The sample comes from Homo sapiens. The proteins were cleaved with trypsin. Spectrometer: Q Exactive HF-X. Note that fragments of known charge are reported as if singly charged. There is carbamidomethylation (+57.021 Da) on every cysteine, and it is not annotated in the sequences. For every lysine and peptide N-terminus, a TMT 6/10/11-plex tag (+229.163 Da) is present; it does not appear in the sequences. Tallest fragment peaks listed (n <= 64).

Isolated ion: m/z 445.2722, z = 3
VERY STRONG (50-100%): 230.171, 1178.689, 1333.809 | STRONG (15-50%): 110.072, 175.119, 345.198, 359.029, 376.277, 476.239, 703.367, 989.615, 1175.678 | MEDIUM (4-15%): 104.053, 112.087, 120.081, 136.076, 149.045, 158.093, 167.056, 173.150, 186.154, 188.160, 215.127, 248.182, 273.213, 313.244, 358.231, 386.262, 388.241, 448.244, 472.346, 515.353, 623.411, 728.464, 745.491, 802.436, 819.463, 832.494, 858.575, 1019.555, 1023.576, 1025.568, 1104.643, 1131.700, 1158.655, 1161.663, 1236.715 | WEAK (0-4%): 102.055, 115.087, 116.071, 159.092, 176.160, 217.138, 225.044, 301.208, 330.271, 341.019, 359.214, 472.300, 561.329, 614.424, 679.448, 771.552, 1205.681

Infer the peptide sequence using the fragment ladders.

Taking the precursor at m/z 445.2722 with its charge of 3+, we get a neutral mass of 1332.795 Da.

For the y series, read from the C-terminus and start from water plus a proton (19.018):
y1 175.119: +156.101 = R
y? 745.491: +570.372 = an open gap
y? 858.575: +113.084 = L/I
y? 989.615: +131.040 = M
Last y -> MH+ (whole peptide): 344.19 = D with the terminal +229.16

b ions in order from the N-terminus, measured from a proton (1.007):
b1 345.198: +344.191 = D with the terminal +229.16
b2 476.239: +131.041 = M
b4 703.367: +227.128 = perhaps A + R, or L/I + N, or Q + V (order unknown)
b5 802.436: +99.069 = V
Step from the last b ion to MH+ less water: 513.36 = perhaps K(+229.16) + R (order unknown)

From b 703.367, y 745.491 and the neutral mass: 114.05 = N
From b 802.436, y 175.119 and the neutral mass: 357.25 = K(+229.16)

Result: DMINVKR, 1332.795 Da (calculated). The steps do not tell L from I, so the letters chosen there are not shown by the ladders.

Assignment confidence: very strong, 99%
Identified fragments:
- y1, 175.119
- y4, 745.491
- y5, 858.575
- y6, 989.615
- b1, 345.198
- b2, 476.239
- b4, 703.367
- b5, 802.436
- y1-NH3, 158.093
- y2-NH3, 515.353
- y3-NH3, 614.424
- y4-NH3, 728.464
- a2, 448.244
- a3, 561.329
- parent, 1333.809
- imm. M, 104.053
- imm. R-NH3, 112.087
- intact tag, 230.171